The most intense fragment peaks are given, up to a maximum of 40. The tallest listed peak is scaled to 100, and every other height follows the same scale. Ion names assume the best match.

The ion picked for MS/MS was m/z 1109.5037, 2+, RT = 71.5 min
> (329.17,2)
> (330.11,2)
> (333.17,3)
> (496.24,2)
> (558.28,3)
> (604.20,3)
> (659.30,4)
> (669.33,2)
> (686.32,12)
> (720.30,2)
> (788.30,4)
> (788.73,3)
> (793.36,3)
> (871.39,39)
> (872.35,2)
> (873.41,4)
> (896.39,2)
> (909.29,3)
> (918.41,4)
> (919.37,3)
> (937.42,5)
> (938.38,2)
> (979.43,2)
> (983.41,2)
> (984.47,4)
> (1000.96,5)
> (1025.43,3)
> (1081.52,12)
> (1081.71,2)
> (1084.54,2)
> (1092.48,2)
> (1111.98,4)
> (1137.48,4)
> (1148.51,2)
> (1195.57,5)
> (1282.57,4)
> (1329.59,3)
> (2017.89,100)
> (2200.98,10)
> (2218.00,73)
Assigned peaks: y3 = 333.17, y4 = 496.24, y5 = 659.30, y7 = 871.39, y8 = 984.47, y9 = 1081.52, y10 = 1195.57, y17 = 2017.89, b6 = 686.32, b10 = 1137.48, b8-H2O = 918.41, b8-NH3 = 919.37, b12-H2O = 1329.59, parent = 2218.00
Ranking:
  VTPQMESYSNPIPDYYGEK - 99%
Modifications: none; Precursor mass error: -0.3 ppm; Cleavages seen: 9 of 18; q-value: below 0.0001; Organism: Schizosaccharomyces pombe

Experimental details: The analysed material came from Schizosaccharomyces pombe 927. The sample: material: mitochondria; extract: anti-cMyc immunoprecipitate. Proteins were proteolysed with trypsin. Acquisition instrument: timsTOF Pro.